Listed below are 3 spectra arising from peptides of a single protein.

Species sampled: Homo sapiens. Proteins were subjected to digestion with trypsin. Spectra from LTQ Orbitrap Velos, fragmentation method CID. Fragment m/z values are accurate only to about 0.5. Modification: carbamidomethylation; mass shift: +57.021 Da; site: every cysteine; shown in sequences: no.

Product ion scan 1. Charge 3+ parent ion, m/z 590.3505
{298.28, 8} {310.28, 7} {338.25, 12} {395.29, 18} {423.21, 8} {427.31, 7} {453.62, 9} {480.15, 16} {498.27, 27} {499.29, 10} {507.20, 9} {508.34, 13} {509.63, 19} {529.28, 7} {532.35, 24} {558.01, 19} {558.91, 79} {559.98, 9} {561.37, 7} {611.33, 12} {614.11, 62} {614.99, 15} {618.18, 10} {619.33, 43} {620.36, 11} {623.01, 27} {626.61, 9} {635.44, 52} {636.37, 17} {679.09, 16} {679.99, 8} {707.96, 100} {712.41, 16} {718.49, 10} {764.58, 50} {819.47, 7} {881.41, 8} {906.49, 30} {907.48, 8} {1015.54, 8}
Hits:
- QLLGLQPISTVSPLHR(+10) - 0.99
Assignments:
532.35 y4
619.33 y5
310.28 y5 2+
718.49 y6
819.47 y7
906.49 y8
558.91 y10 2+
623.01 y11 2+
707.96 y13 2+
764.58 y14 2+
338.25 b3-NH3
395.29 b4-NH3
508.34 b5-NH3
635.44 b6-H2O
453.62 y8 2+ or y12 3+
620.36 y5 isotope
636.37 b6-H2O isotope
907.48 y8 isotope

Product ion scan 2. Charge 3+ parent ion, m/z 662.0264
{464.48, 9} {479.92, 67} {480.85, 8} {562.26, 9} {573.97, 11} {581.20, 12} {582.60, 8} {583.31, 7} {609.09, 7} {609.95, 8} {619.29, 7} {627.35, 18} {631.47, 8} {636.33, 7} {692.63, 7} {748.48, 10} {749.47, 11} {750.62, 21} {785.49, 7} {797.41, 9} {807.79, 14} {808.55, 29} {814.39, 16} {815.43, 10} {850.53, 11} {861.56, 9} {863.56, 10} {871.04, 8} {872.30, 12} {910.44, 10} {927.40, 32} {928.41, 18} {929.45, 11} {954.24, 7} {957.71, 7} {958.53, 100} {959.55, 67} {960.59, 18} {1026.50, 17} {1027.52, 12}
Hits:
- AGLQDASGNLVPLEDVHIK(+8) - 0.99
Assignments:
748.48 y6
861.56 y7
958.53 y8
479.92 y8 2+
750.62 y14 2+
807.79 y15 2+
872.30 y16 2+
814.39 b9
927.40 b10
464.48 b10 2+
1026.50 b11
562.26 b12 2+
910.44 b10-NH3
609.95 b13-H2O 2+
815.43 b9 isotope
928.41 b10 isotope
959.55 y8 isotope
1027.52 b11 isotope

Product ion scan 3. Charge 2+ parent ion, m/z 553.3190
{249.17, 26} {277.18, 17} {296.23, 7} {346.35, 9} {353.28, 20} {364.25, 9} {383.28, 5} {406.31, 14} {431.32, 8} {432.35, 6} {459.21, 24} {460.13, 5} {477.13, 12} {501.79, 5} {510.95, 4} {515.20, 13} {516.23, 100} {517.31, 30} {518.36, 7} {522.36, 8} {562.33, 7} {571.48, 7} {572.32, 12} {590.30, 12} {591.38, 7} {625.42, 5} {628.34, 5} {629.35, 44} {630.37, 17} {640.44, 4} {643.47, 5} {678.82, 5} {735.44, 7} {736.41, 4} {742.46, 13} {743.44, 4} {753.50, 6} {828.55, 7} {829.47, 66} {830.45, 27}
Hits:
- YLSLLYPAR(+10) - 0.99
Assignments:
353.28 y3
516.23 y4
629.35 y5
742.46 y6
829.47 y7
277.18 b2
364.25 b3
477.13 b4
590.30 b5
753.50 b6
406.31 y7-H2O 2+
459.21 b4-H2O
572.32 b5-H2O
735.44 b6-H2O
249.17 a2
562.33 a5
460.13 b4-H2O isotope
517.31 y4 isotope
630.37 y5 isotope
743.44 y6 isotope
830.45 y7 isotope

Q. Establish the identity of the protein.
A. Protein mono-ADP-ribosyltransferase PARP4 (PARP4, Q9UKK3).